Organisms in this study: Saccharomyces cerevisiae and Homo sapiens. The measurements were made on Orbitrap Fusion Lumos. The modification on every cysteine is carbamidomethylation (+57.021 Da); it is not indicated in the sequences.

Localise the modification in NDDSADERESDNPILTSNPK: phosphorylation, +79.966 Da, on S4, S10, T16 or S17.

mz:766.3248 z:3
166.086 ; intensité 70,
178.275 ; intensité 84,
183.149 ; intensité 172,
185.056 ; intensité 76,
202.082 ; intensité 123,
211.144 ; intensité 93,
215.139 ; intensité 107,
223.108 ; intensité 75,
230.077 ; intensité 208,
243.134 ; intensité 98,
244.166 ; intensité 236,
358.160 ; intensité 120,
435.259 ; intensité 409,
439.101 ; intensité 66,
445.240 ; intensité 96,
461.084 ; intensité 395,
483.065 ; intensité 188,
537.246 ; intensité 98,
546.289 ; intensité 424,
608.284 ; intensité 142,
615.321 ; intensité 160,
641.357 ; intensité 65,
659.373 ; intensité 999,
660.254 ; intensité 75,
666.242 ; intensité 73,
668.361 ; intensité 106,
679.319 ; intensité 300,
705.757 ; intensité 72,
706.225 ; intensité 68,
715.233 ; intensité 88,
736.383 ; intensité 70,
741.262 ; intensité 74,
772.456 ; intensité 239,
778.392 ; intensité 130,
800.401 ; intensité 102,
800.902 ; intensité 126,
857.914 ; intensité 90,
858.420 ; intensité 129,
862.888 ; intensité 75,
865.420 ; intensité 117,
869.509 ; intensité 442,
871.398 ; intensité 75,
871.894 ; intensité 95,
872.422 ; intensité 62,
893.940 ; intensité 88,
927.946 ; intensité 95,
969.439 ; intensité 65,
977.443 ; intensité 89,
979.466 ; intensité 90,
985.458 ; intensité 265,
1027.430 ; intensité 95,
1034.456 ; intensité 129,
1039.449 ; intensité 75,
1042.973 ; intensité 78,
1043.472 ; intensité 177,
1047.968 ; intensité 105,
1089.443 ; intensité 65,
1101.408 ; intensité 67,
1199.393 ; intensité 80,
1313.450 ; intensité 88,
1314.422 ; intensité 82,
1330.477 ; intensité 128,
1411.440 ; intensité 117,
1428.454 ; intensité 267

A fit to y14 2+ at 800.401 and y15 2+ at 857.914 is obtained with S4 and not with S10. S4 fits y5 at 546.289, y6 at 659.373 and y8 at 869.509; the alternative, T16, fails to. Compatible with y5 at 546.289, y6 at 659.373 and y8 at 869.509: S4. Not compatible: S17. The modification sits at S4, so the peptide is NDDS(ph)ADERESDNPILTSNPK.

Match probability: 0.98
Annotation: 183.149 = internal-PI-CO; 202.082 = a2; 211.144 = internal-PI; 215.139 = internal-LT; 230.077 = b2; 244.166 = y2; 435.259 = y8 2+; 445.240 = y4; 546.289 = y5; 641.357 = y6-H2O; 659.373 = y6; 706.225 = b12-NH3 2+; 772.456 = y7; 800.401 = y14 2+; 800.902 = y14 2+ M+1; 857.914 = y15 2+; 858.420 = y15 2+ M+1; 869.509 = y8; 927.946 = y17-H3PO4 2+; 985.458 = y18-H3PO4 2+; 1034.456 = y18 2+; 1042.973 = y19-H3PO4 2+; 1043.472 = y19-H3PO4 2+ M+1; 1101.408 = b10-H3PO4; 1199.393 = b10; 1314.422 = b11; 1330.477 = b12-H3PO4; 1411.440 = b12-NH3; 1428.454 = b12